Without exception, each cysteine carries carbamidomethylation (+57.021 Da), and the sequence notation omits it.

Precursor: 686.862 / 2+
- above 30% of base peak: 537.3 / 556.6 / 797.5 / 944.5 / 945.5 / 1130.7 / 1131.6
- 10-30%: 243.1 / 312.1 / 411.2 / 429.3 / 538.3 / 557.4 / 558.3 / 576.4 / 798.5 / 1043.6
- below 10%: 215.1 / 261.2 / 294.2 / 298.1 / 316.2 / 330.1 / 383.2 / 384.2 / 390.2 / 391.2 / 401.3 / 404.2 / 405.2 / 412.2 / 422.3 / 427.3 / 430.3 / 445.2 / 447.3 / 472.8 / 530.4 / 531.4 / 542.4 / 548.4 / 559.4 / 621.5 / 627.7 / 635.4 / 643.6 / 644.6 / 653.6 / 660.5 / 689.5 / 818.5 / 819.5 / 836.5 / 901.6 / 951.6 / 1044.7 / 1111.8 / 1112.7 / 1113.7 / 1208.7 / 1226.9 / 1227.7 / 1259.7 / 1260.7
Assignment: IESVFLFDQFK
Probability: 99%
Modified residues: none
Explained intensity: 75%
Cleavages seen: 9 of 10
Species: Mesomycoplasma hyopneumoniae
Observed mass: 1371.709 Da
Stretches of unproven order: F10-K11
Ions assigned: 944.5 y(7)+, 1130.7 y(9)+, 797.5 y(6)+, 537.3 y(4)+, 945.5 y(7)+ iso1, 1131.6 y(9)+ iso1, 798.5 y(6)+ iso1, 411.2 b(4)-H2O+, 1043.6 y(8)+, 243.1 b(2)+, 429.3 b(4)+, 312.1 b(3)-H2O+, 576.4 b(5)+, 538.3 y(4)+ iso1, 1112.7 y(9)-H2O+, 422.3 y(3)+, 330.1 b(3)+, 405.2 y(3)-NH3+, 215.1 a(2)+, 294.2 y(2)+, 404.2 y(3)-H2O+, 836.5 b(7)+, 1044.7 y(8)+ iso1, 401.3 a(4)+, 818.5 b(7)-H2O+, 472.8 y(7)++, 951.6 b(8)+, 1113.7 y(9)-H2O+ iso1, 430.3 b(4)+ iso1, 1259.7 y(10)+, 689.5 b(6)+, 819.5 b(7)-H2O+ iso1, 1208.7 b(10)-H2O+

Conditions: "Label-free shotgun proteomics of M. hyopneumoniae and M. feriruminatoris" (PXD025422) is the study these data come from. Organisms in this study: Mesomycoplasma hyopneumoniae 232 and Mycoplasma feriruminatoris. The protein sample was treated with trypsin for digestion. Note that the data were acquired on LTQ Orbitrap Velos with CID fragmentation. MS2 resolution: low (0.5 m/z tolerance).